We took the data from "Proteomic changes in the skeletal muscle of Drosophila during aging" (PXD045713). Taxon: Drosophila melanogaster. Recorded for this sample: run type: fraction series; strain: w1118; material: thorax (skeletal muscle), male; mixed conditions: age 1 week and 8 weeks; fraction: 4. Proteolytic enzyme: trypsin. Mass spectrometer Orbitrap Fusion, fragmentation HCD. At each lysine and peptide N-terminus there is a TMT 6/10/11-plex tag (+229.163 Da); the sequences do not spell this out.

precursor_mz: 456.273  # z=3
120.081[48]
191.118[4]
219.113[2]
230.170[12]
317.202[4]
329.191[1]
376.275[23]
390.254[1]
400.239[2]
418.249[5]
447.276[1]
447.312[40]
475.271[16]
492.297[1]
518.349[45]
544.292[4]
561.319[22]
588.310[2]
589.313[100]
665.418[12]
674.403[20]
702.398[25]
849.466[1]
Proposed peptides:
  STGNIFAAK | 0.99
Modifications: only the fixed ones
Formula: C56[13C]8H105N13[15N]2O17
Theoretical neutral mass: 1365.8022 Da
Matched intensity: 98%
Source protein: Bent, isoform F (bt, D1YSG0)
Residues: 8010-8018
Species: Drosophila melanogaster
Explained peaks: 120.081 imm(F), 191.118 internal-FA-CO, 219.113 internal-FA, 230.170 cleaved tag, 317.202 b1, 376.275 y1, 390.254 a2, 400.239 b2-H2O, 418.249 b2, 447.276 a3, 447.312 y2, 475.271 b3, 518.349 y3, 561.319 a4, 589.313 b4, 665.418 y4, 674.403 a5, 702.398 b5, 849.466 b6